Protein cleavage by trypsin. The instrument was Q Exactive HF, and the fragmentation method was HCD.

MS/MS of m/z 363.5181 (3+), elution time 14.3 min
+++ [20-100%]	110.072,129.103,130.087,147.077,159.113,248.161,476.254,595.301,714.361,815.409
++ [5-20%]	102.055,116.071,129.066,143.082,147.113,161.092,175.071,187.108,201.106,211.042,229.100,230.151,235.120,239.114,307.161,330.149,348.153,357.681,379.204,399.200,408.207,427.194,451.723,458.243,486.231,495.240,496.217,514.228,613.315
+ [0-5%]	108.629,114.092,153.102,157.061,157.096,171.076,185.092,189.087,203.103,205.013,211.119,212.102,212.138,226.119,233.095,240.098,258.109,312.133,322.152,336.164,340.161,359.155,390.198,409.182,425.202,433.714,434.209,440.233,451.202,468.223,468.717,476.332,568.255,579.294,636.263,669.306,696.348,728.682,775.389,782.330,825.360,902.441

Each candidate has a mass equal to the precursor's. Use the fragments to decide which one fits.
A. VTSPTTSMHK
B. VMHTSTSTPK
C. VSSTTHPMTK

C (VSSTTHPMTK).

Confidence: 0.99
Interpreted peaks: 147.11: y1+, 248.16: y2+, 379.20: y3+, 476.25: y4+, 613.32: y5+, 307.16: y5++, 714.36: y6+, 357.68: y6++, 815.41: y7+, 408.21: y7++, 902.44: y8+, 451.72: y8++, 495.24: y9++, 187.11: b2+, 129.10: y1-H2O+, 130.09: y1-NH3+, 230.15: y2-H2O+, 116.07: y2-NH3++, 458.24: y4-H2O+, 595.30: y5-H2O+, 696.35: y6-H2O+, 399.20: y7-H2O++, 486.23: y9-H2O++, 159.11: a2+, 147.08: SS-CO internal, 157.06: SS-H2O internal, 161.09: ST-CO internal, 171.08: ST-H2O internal, 175.07: SS internal, 185.09: TT-H2O internal, 189.09: ST internal, 201.11: PM-CO internal, 203.10: TT internal, 211.12: TH-CO internal, 229.10: PM internal, 233.10: MT internal, 235.12: HP internal, 239.11: TH internal, 322.15: TTH-H2O internal, 330.15: PMT internal, 340.16: TTH internal, 427.19: STTH internal, 110.07: imm. H